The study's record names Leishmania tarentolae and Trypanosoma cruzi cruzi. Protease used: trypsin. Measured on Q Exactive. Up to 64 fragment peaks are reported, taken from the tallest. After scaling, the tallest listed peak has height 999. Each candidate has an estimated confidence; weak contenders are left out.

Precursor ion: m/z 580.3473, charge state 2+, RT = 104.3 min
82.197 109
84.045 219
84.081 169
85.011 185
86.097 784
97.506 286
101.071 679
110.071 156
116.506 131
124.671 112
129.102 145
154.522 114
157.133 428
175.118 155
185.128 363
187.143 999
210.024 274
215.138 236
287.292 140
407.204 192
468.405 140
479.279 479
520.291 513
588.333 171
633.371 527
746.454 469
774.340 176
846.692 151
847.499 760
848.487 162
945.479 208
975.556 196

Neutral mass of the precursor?
Applying (m/z − 1.00728) × 2 yields 1158.680 Da.

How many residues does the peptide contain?
The peptide is 10 residues long.

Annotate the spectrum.
mz,ion
84.045,Imm-Q-NH3
86.097,Imm-L/I
101.071,Imm-Q
157.133,a2
175.118,y1
185.128,b2
187.143,internal TL-CO
215.138,internal TL
407.204,y3
479.279,y8-H2O++
520.291,y4
633.371,y5
746.454,y6
847.499,y7
975.556,y8

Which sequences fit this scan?
#1 LAQTLILMTR [99%]

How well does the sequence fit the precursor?
From the calculated m/z, 580.3470, an error of +0.5 ppm follows.

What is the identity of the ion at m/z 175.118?
m/z: 175.118 | Ion: y1 | Description: the last residue (R), charge 1+

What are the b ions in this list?
b2.